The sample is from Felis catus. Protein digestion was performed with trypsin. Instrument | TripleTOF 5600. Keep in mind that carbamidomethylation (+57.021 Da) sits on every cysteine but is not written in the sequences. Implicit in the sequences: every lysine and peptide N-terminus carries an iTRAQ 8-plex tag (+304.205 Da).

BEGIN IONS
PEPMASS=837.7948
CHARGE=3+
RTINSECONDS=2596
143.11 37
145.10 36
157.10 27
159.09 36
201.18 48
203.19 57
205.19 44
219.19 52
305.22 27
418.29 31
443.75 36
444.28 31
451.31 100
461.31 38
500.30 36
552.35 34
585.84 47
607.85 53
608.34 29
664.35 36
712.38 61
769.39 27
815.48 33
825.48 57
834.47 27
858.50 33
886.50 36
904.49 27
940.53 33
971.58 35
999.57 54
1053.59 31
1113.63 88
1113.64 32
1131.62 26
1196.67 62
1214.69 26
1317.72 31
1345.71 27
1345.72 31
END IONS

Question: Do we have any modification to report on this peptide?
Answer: None.

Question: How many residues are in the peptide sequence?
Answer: Length: 16 residues.

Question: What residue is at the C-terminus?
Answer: K, that is, lysine.

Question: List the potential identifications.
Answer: RPQEALNTMILDICTK - near certain, 99%

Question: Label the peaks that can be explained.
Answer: 443.75: b5²⁺, 451.31: y1, 461.31: b1, 500.30: b6²⁺, 607.85: b8²⁺, 664.35: b9-H2O²⁺, 815.48: b4, 825.48: y4, 886.50: b5, 904.49: y13-H2O²⁺, 999.57: b6, 1053.59: y6, 1113.63: b7, 1196.67: b8-H2O, 1214.69: b8, 1317.72: a9, 1345.72: b9

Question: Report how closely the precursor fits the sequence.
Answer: The deviation from the calculated m/z of 837.8010 is -7.3 ppm.

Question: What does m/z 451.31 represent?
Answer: The ion at m/z 451.31 is y1, corresponding to the last residue (K), charge 1+.